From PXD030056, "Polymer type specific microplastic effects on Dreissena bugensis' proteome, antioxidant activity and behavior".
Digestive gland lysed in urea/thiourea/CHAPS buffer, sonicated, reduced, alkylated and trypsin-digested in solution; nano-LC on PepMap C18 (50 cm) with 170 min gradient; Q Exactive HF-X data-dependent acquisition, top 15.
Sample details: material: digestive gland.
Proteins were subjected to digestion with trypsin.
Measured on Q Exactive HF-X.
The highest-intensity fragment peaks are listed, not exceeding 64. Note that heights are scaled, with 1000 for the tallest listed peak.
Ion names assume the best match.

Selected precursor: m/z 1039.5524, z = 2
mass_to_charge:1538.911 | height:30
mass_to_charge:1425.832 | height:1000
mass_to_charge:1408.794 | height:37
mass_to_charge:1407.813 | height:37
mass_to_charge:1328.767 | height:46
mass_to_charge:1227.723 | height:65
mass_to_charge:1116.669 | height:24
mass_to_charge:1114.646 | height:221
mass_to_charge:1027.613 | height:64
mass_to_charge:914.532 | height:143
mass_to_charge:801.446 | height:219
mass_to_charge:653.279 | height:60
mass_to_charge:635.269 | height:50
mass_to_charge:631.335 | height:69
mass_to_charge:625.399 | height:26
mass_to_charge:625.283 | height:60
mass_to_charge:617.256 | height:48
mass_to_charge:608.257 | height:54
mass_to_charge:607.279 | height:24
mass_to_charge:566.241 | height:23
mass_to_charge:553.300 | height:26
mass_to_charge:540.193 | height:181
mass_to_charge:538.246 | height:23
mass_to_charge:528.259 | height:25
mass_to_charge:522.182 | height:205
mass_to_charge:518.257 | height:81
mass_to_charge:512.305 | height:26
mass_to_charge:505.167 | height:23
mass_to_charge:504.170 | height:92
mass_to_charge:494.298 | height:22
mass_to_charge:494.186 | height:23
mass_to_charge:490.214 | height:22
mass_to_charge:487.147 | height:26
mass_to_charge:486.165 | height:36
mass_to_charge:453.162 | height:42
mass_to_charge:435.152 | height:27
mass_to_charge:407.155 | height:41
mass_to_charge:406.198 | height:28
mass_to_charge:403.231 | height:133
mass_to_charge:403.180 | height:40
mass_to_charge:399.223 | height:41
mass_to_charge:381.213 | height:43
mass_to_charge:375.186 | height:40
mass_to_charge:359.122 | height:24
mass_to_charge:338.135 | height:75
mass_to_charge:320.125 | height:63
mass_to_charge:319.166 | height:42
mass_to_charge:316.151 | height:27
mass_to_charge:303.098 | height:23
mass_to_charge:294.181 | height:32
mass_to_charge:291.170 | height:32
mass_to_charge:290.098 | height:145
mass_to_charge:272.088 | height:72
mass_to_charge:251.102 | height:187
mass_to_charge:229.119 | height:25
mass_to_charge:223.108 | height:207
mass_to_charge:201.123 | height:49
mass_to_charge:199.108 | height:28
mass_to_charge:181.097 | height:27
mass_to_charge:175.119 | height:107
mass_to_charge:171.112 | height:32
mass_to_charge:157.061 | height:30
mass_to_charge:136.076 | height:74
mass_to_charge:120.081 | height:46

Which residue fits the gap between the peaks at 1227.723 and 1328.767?
The interval measures 101.044 and matches threonine (T), residue mass 101.048.

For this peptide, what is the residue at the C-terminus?
It is arginine (R).

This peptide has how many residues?
Number of residues: 19.

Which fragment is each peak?
136.076 imm(Y) | 171.112 int(LG) | 175.119 y1 | 181.097 int(PT-18) | 199.108 int(PT) | 201.123 int(LS) | 223.108 a2 | 229.119 int(DI) | 251.102 b2 | 272.088 int(SSD-18) | 290.098 int(SSD) | 316.151 int(SDI) | 320.125 b3-18 | 338.135 b3 | 399.223 int(PTLS) | 403.180 int(SSDI) | 403.231 y3 | 407.155 b4-18 | 453.162 int(YSSD) | 512.305 int(PTLSL) | 518.257 y4 | 522.182 b5-18 | 540.193 b5 | 625.283 a6 | 631.335 y5 | 635.269 b6-18 | 653.279 b6 | 801.446 y7 | 914.532 y8 | 1027.613 y9 | 1114.646 y10 | 1227.723 y11 | 1328.767 y12 | 1407.813 y13-18 | 1408.794 y13-17 | 1425.832 y13 | 1538.911 y14

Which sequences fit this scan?
SYSSDIPTLSLLGLLDLDR - very high, 99%

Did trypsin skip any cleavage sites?
Count: 0.